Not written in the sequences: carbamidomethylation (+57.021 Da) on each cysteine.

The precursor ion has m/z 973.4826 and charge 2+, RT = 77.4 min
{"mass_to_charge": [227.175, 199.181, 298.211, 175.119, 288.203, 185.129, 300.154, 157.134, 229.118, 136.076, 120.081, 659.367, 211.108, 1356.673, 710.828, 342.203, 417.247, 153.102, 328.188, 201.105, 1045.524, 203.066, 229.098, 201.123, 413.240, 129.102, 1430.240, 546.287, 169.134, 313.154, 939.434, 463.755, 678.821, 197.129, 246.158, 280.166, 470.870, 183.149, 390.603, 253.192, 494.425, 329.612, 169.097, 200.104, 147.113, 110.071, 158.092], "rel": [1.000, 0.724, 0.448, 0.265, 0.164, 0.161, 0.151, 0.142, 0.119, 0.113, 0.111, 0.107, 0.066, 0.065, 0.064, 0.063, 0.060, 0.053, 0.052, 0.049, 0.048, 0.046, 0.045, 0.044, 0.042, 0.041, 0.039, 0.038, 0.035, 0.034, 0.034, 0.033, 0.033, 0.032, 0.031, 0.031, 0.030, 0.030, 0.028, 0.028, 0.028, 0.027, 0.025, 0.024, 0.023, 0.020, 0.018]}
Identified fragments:
175.119	y1 +R
288.203	y2 +I
417.247	y3 +E
546.287	y4 +E
659.367	y5 +I
1045.524	y8 +EQE
710.828	y11 2+ +PMM[Oxidation]
227.175	b2 +LL
298.211	b3 +A
158.092	y1-NH3
199.181	a2
157.134	internal LA-CO
185.129	internal LA
201.105	internal PM-CO
201.123	internal LD-CO
229.098	internal PM
229.118	internal LD
300.154	internal ALD
413.240	internal LALD
Interpretation: LLALDPMM[Oxidation]EQEIEEIR
Probability correct: 0.50
Lower-ranked matches: LLALDPM[Oxidation]MEQEIEEIR - 0.50
The site of the modification is ambiguous.
From protein: Serine/threonine-protein kinase 4 (STK4, Q13043)
Position in protein: 448-463
Species: Homo sapiens
Neutral mass: 1944.951 Da

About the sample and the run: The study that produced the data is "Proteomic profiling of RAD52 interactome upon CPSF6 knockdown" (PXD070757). This sample is of Homo sapiens origin. Sample details: strain: HEK293T; material: cells; treatment: RAD52-FLAG bait; extract: anti-FLAG immunoprecipitation. enzyme=trypsin. Acquisition details: instrument Q Exactive, fragmentation HCD.